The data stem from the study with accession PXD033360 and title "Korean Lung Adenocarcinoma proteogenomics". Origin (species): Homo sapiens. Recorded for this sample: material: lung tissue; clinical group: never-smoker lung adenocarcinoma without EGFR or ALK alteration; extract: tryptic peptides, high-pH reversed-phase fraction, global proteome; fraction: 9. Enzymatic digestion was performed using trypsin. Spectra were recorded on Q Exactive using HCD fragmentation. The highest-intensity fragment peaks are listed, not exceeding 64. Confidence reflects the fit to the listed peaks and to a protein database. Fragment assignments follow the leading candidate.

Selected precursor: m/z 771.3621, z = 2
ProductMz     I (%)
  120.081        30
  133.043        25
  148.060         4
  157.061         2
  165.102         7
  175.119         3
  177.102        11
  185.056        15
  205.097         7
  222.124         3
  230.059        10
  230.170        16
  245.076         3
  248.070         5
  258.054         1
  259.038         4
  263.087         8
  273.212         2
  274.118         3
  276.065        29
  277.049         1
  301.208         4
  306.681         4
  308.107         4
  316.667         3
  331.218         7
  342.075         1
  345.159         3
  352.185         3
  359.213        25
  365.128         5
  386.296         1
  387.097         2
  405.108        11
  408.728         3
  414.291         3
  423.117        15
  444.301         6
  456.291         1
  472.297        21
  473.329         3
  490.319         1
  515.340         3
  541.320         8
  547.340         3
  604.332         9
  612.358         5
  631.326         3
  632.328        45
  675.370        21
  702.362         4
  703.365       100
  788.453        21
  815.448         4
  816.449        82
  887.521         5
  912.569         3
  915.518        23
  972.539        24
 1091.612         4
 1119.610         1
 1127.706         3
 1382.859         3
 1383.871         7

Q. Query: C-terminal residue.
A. Glutamate, E.

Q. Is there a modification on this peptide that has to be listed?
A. Yes. On the peptide: a TMT 6/10/11-plex tag on the N-terminus, carbamidomethylation on C3 and carbamidomethylation on C9.

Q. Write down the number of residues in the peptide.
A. It contains 11 residues.

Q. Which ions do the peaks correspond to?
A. 148.060 y1 +E | 263.087 y2 +D | 423.117 y3 +C(+57.02) | 359.213 b1 +(+229.16)-E | 472.297 b2 +I | 632.328 b3 +C(+57.02) | 703.365 b4 +A | 816.449 b5 +L | 915.518 b6 +V | 972.539 b7 +G | 1119.610 b8 +F | 245.076 y2-H2O | 405.108 y3-H2O | 331.218 a1 | 444.301 a2 | 604.332 a3 | 675.370 a4 | 788.453 a5 | 887.521 a6 | 1091.612 a8 | 177.102 internal GF-CO | 205.097 internal GF | 248.070 internal C(+57.02)D-CO | 276.065 internal C(+57.02)D | 308.107 internal FC(+57.02) | 345.159 internal IC(+57.02)A | 365.128 internal GFC(+57.02) | 120.081 immonium F | 133.043 immonium C(cam) | 230.170 tag ion

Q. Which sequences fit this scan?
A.
  (+229.16)-EIC(+57.02)ALVGFC(+57.02)DE (secure)

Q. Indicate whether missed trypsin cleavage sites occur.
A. The peptide contains none.

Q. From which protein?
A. Prosaposin (PSAP, P07602), residues 263 to 273.

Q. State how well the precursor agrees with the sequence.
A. The m/z calculates to 771.3625, so the error is -0.5 ppm.